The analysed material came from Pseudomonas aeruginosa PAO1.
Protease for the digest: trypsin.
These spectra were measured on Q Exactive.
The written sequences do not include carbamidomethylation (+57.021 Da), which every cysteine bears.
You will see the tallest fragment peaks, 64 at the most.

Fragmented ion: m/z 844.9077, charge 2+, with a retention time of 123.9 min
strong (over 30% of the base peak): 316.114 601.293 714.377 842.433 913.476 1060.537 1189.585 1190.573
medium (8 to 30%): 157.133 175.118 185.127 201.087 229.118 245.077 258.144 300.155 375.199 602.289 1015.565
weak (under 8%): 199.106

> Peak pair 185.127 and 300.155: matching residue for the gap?
The gap comes to 115.028. The residue that fits is aspartate (D), residue mass 115.027.

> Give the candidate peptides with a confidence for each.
{"ALDEAEFAQLPEAER": "very strong"}

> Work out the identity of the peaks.
601.293: y5
1060.537: y9
913.476: y8
842.433: y7
714.377: y6
1189.585: y10
316.114: int. DEA
300.155: b3
175.118: y1
157.133: a2
245.077: int. DE
229.118: int. LD
375.199: y3
201.087: int. EA
185.127: b2

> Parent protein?
endopeptidase La (PA4576, Q9HVK8), residues 192 to 206.